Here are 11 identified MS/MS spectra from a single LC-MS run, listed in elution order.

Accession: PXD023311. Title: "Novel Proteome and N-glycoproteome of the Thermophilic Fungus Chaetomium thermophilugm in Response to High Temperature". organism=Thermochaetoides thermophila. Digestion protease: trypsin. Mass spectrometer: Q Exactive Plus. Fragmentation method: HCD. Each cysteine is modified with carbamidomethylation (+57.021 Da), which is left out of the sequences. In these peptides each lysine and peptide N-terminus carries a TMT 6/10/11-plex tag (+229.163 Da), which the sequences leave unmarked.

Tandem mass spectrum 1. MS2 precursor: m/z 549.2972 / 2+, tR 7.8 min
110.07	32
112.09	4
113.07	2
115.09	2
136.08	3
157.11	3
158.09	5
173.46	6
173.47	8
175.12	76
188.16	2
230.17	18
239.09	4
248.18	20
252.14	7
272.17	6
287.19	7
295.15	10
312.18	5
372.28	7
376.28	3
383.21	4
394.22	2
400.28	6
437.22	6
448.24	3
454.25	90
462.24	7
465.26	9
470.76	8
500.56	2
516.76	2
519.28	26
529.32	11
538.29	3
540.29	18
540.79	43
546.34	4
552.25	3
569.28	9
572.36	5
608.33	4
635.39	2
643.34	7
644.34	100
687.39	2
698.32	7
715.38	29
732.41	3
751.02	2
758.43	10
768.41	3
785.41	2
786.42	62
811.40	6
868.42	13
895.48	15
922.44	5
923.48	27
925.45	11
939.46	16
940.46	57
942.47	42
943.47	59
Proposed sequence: GIEDAAHR
Probability: 0.99
Modifications: only the fixed ones | Calculated mass: 1096.5828 Da | Share of listed intensity explained: 64%
Labelled peaks: 175.12 (y1), 312.18 (y2), 383.21 (y3), 454.25 (y4), 569.28 (y5), 698.32 (y6), 811.40 (y7), 287.19 (b1), 400.28 (b2), 529.32 (b3), 644.34 (b4), 715.38 (b5), 786.42 (b6), 923.48 (b7), 462.24 (b7++), 157.11 (y1-H2O), 158.09 (y1-NH3), 295.15 (y2-NH3), 437.22 (y4-NH3), 552.25 (y5-NH3), 768.41 (b6-H2O), 372.28 (a2), 687.39 (a5), 758.43 (a6), 895.48 (a7), 540.29 (precursor-H2O++), 540.79 (precursor-NH3++), 110.07 (Imm-H), 112.09 (Imm-R-NH3), 230.17 (cleaved tag)

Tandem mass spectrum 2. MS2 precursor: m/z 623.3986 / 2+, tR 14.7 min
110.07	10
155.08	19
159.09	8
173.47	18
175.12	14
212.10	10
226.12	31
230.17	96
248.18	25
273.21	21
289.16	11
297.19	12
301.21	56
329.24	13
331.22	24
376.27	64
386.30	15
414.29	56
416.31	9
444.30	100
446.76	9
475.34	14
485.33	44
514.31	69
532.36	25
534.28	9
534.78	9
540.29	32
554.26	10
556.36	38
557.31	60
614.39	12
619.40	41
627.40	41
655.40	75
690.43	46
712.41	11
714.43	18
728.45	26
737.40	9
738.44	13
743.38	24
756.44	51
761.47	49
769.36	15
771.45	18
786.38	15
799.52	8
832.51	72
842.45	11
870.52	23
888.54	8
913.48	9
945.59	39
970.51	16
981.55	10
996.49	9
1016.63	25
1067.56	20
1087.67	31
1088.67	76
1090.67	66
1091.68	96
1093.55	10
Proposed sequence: AIAAASGVK
Probability: 0.99
Modifications: only the fixed ones | Calculated mass: 1244.7858 Da | Share of listed intensity explained: 41%
Labelled peaks: 376.27 (y1), 475.34 (y2), 532.36 (y3), 619.40 (y4), 690.43 (y5), 761.47 (y6), 832.51 (y7), 945.59 (y8), 301.21 (b1), 414.29 (b2), 485.33 (b3), 556.36 (b4), 627.40 (b5), 714.43 (b6), 771.45 (b7), 870.52 (b8), 273.21 (a1), 386.30 (a2), 614.39 (precursor-H2O++), 230.17 (cleaved tag)

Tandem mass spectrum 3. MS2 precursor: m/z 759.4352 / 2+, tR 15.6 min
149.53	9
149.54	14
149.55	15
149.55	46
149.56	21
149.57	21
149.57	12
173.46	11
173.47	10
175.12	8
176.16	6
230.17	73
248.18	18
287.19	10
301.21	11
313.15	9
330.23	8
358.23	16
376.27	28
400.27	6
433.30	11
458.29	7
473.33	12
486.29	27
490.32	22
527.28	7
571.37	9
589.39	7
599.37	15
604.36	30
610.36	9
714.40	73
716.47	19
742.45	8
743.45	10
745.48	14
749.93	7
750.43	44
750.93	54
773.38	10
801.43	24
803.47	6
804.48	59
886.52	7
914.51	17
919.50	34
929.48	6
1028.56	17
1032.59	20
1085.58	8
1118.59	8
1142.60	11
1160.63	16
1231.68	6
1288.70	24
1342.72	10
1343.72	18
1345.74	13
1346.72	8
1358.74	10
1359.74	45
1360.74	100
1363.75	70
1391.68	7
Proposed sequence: GAQLDSINGGK
Probability: 0.99
Modifications: only the fixed ones | Calculated mass: 1516.8615 Da | Share of listed intensity explained: 49%
Labelled peaks: 376.27 (y1), 433.30 (y2), 490.32 (y3), 604.36 (y4), 804.48 (y6), 919.50 (y7), 1032.59 (y8), 1231.68 (y10), 287.19 (b1), 358.23 (b2), 486.29 (b3), 599.37 (b4), 714.40 (b5), 801.43 (b6), 914.51 (b7), 1028.56 (b8), 1085.58 (b9), 1142.60 (b10), 330.23 (a2), 458.29 (a3), 571.37 (a4), 886.52 (a7), 750.43 (precursor-H2O++), 750.93 (precursor-NH3++), 230.17 (cleaved tag)
Likely also present: AVEEDGVNVK (2+, m/z 759.43): 400.27 (b2), 589.39 (y3), 745.48 (y5), 773.38 (b5), 929.48 (b7), 1118.59 (y8)

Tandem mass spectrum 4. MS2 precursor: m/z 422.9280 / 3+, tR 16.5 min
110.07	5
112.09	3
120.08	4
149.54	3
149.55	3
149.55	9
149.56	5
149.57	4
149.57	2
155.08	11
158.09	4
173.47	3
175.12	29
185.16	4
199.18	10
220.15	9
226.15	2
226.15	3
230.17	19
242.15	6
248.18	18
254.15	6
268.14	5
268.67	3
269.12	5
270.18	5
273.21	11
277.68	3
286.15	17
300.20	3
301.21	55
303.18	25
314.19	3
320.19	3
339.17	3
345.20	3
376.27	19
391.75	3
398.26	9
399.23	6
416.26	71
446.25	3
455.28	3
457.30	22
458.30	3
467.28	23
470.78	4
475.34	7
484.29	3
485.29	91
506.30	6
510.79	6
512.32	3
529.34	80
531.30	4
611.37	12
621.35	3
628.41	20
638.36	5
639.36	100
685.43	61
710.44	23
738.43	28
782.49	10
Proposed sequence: APSPGVIIQR
Probability: 0.99
Modifications: only the fixed ones | Calculated mass: 1265.7659 Da | Share of listed intensity explained: 81%
Labelled peaks: 175.12 (y1), 303.18 (y2), 416.26 (y3), 529.34 (y4), 628.41 (y5), 685.43 (y6), 782.49 (y7), 391.75 (y7++), 301.21 (b1), 398.26 (b2), 485.29 (b3), 639.36 (b5), 738.43 (b6), 158.09 (y1-NH3), 286.15 (y2-NH3), 399.23 (y3-NH3), 512.32 (y4-NH3), 467.28 (b3-H2O), 621.35 (b5-H2O), 273.21 (a1), 457.30 (a3), 611.37 (a5), 710.44 (a6), 155.08 (internal PG), 242.15 (internal IQ), 254.15 (internal PGV), 270.18 (internal GVI), 339.17 (internal PSPG), 112.09 (Imm-R-NH3), 230.17 (cleaved tag)

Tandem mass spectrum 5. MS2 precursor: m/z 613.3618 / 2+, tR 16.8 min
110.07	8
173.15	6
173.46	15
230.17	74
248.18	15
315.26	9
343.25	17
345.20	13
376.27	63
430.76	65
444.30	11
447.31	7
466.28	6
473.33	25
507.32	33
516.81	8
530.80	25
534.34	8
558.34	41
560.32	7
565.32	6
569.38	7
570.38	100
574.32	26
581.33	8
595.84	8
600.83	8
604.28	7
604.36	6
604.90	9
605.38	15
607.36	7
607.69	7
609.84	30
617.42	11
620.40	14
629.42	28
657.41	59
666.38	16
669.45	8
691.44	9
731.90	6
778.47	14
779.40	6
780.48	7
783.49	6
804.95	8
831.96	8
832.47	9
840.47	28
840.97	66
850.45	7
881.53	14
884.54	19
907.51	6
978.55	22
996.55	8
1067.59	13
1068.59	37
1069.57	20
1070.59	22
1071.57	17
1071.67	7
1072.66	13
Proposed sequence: DTYGLAK
Probability: 0.90
Modifications: only the fixed ones | Calculated mass: 1224.7120 Da | Share of listed intensity explained: 17%
Labelled peaks: 376.27 (y1), 447.31 (y2), 617.42 (y4), 780.48 (y5), 881.53 (y6), 345.20 (b1), 850.45 (b6), 604.36 (precursor-H2O++), 230.17 (cleaved tag)
Likely also present: LTNVPPK (2+, m/z 613.90): 444.30 (b2), 473.33 (y2), 558.34 (b3), 570.38 (y3), 657.41 (b4), 669.45 (y4), 783.49 (y5), 884.54 (y6)

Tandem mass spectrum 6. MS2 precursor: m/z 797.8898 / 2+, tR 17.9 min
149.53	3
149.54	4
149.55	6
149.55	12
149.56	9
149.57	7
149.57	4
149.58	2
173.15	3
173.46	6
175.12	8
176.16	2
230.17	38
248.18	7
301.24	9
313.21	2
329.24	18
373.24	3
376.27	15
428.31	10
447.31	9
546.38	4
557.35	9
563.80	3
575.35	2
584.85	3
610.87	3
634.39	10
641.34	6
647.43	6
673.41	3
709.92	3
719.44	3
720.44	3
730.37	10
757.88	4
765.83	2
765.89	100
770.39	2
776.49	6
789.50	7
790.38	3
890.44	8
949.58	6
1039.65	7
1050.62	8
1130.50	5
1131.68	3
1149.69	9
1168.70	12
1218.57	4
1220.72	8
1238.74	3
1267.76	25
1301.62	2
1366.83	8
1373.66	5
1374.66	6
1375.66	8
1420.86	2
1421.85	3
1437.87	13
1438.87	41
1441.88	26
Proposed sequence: M(+15.99)NVDECAEILR
Probability: 0.90
Modifications: oxidation on M1 | Calculated mass: 1593.7694 Da | Share of listed intensity explained: 29%
Labelled peaks: 175.12 (y1), 890.44 (y7), 1218.57 (y10), 641.34 (b4-CH4SO), 770.39 (b5-CH4SO), 1130.50 (b8-CH4SO), 765.89 (precursor-CH4SO++), 230.17 (cleaved tag)

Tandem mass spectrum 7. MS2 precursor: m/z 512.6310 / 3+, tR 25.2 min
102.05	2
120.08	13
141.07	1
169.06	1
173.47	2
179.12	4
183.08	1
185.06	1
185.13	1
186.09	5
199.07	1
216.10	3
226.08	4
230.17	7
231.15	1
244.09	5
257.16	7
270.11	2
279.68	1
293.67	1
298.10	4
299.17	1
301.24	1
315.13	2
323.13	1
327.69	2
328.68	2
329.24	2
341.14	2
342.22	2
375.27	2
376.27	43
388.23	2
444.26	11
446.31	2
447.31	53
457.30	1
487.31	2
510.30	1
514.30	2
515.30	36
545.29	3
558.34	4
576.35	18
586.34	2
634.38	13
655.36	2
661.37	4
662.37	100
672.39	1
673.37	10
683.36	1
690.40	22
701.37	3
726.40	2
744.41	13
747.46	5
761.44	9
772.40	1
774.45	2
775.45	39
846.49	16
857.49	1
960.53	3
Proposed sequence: VDAFLANEAK
Probability: 0.99
Modifications: only the fixed ones | Calculated mass: 1534.8761 Da | Share of listed intensity explained: 87%
Labelled peaks: 376.27 (y1), 447.31 (y2), 576.35 (y3), 690.40 (y4), 761.44 (y5), 329.24 (b1), 444.26 (b2), 515.30 (b3), 662.37 (b4), 775.45 (b5), 846.49 (b6), 960.53 (b7), 558.34 (y3-H2O), 279.68 (y3-H2O++), 672.39 (y4-H2O), 673.37 (y4-NH3), 744.41 (y5-NH3), 857.49 (y6-NH3), 301.24 (a1), 487.31 (a3), 634.38 (a4), 747.46 (a5), 185.13 (internal LA), 186.09 (internal AN), 216.10 (internal NE-CO), 226.08 (internal NE-H2O), 244.09 (internal NE), 299.17 (internal LAN), 315.13 (internal ANE), 102.05 (Imm-E), 120.08 (Imm-F), 230.17 (cleaved tag)

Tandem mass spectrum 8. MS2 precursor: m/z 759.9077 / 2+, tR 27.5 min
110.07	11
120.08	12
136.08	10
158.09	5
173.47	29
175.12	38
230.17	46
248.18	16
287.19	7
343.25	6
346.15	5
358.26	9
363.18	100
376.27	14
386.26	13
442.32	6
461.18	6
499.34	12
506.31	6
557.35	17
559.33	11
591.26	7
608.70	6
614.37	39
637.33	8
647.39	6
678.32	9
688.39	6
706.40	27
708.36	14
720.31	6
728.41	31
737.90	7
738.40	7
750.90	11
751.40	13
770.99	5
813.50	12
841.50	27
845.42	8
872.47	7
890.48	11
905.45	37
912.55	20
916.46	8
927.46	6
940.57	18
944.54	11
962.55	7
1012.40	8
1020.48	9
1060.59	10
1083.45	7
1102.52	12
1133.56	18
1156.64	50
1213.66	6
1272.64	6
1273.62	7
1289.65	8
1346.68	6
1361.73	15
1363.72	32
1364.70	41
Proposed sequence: GVLDNIVTDGMR
Probability: 0.99
Modifications: only the fixed ones | Calculated mass: 1517.8075 Da | Share of listed intensity explained: 53%
Labelled peaks: 175.12 (y1), 363.18 (y3), 678.32 (y6), 905.45 (y8), 1020.48 (y9), 1133.56 (y10), 287.19 (b1), 386.26 (b2), 499.34 (b3), 614.37 (b4), 728.41 (b5), 841.50 (b6), 940.57 (b7), 1156.64 (b9), 1213.66 (b10), 158.09 (y1-NH3), 346.15 (y3-NH3), 461.18 (y4-NH3), 358.26 (a2), 813.50 (a6), 750.90 (precursor-H2O++), 751.40 (precursor-NH3++), 230.17 (cleaved tag)
Likely also present: EVTFPSLGLGEAHAGEYLR (3+, m/z 759.07): 559.33 (b3), 637.33 (y5), 706.40 (b4), 708.36 (y6), 845.42 (y7), 890.48 (b6), 916.46 (y8), 1060.59 (b8), 1102.52 (y10), 1272.64 (y12)

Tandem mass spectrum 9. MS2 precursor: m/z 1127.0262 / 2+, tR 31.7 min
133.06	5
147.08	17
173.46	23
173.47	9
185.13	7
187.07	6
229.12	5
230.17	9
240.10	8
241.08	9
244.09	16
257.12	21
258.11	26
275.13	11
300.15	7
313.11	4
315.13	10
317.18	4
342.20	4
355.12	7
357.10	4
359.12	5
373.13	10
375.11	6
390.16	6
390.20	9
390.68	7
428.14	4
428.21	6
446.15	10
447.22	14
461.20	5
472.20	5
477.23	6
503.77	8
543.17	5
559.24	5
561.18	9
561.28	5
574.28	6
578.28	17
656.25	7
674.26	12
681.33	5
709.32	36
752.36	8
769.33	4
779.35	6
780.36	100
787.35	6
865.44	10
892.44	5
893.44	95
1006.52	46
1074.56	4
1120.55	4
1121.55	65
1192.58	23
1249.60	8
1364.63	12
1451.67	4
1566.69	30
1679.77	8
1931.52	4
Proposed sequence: CSTMAILDAGDSDILADQQ
Probability: 0.99
Modifications: only the fixed ones | Calculated mass: 2252.0504 Da | Share of listed intensity explained: 77%
Labelled peaks: 147.08 (y1), 275.13 (y2), 390.16 (y3), 461.20 (y4), 574.28 (y5), 390.20 (b1), 477.23 (b2), 578.28 (b3), 709.32 (b4), 780.36 (b5), 893.44 (b6), 1006.52 (b7), 1121.55 (b8), 1192.58 (b9), 1249.60 (b10), 1364.63 (b11), 1451.67 (b12), 1566.69 (b13), 1679.77 (b14), 257.12 (y2-H2O), 258.11 (y2-NH3), 373.13 (y3-NH3), 681.33 (a4), 752.36 (a5), 865.44 (a6), 185.13 (internal AI), 187.07 (internal DA), 229.12 (internal LD), 244.09 (internal DQ), 300.15 (internal LDA), 315.13 (internal ADQ), 342.20 (internal ILD), 359.12 (internal DAGD), 375.11 (internal GDSD), 428.21 (internal LADQ), 230.17 (cleaved tag)

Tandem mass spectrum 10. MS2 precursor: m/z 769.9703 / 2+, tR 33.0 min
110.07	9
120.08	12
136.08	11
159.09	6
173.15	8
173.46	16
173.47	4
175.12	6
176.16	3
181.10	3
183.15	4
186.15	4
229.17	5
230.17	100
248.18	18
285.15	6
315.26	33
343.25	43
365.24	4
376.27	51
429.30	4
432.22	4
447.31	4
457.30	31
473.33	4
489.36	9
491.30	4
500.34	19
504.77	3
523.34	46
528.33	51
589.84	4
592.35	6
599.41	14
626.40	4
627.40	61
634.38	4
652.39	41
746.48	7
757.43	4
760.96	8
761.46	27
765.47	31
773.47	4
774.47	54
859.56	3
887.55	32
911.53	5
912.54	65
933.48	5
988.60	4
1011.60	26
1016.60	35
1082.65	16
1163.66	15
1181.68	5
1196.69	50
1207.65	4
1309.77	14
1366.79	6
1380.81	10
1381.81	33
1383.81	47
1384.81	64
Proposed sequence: INAVFIEFK
Probability: 0.99
Modifications: only the fixed ones | Calculated mass: 1537.9274 Da | Share of listed intensity explained: 73%
Labelled peaks: 376.27 (y1), 523.34 (y2), 652.39 (y3), 765.47 (y4), 912.54 (y5), 1011.60 (y6), 1082.65 (y7), 1196.69 (y8), 343.25 (b1), 457.30 (b2), 528.33 (b3), 627.40 (b4), 774.47 (b5), 887.55 (b6), 1016.60 (b7), 1163.66 (b8), 634.38 (y3-H2O), 589.84 (y8-H2O++), 315.26 (a1), 429.30 (a2), 500.34 (a3), 599.41 (a4), 746.48 (a5), 859.56 (a6), 988.60 (a7), 760.96 (precursor-H2O++), 761.46 (precursor-NH3++), 285.15 (internal NAV), 432.22 (internal NAVF), 120.08 (Imm-F), 230.17 (cleaved tag)

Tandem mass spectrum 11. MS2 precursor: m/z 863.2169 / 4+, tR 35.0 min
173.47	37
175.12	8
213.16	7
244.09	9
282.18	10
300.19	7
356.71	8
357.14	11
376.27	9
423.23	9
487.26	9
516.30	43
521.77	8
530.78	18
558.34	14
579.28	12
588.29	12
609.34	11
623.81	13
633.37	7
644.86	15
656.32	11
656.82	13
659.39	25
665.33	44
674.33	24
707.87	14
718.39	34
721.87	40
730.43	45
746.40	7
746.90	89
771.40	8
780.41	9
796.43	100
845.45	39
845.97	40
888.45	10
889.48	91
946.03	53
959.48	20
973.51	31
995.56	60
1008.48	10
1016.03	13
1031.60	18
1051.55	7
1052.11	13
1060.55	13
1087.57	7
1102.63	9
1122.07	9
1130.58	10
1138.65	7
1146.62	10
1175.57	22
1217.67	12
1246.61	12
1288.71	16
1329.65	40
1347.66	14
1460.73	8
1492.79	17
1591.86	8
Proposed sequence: IGGTTADQSDATIVLSVVGFAADGEALKER
Probability: 0.99
Modifications: only the fixed ones | Calculated mass: 3448.8455 Da | Share of listed intensity explained: 69%
Labelled peaks: 175.12 (y1), 1031.60 (y7), 516.30 (y7++), 1146.62 (y8), 1217.67 (y9), 609.34 (y9++), 1288.71 (y10), 644.86 (y10++), 718.39 (y11++), 1492.79 (y12), 746.90 (y12++), 1591.86 (y13), 796.43 (y13++), 845.97 (y14++), 889.48 (y15++), 946.03 (y16++), 995.56 (y17++), 1052.11 (y18++), 1102.63 (y19++), 558.34 (b4), 659.39 (b5), 730.43 (b6), 845.45 (b7), 973.51 (b8), 1060.55 (b9), 1175.57 (b10), 1246.61 (b11), 1347.66 (b12), 1460.73 (b13), 1329.65 (b12-H2O), 213.16 (internal IV), 244.09 (internal DQ), 282.18 (internal VLS-H2O), 300.19 (internal VLS)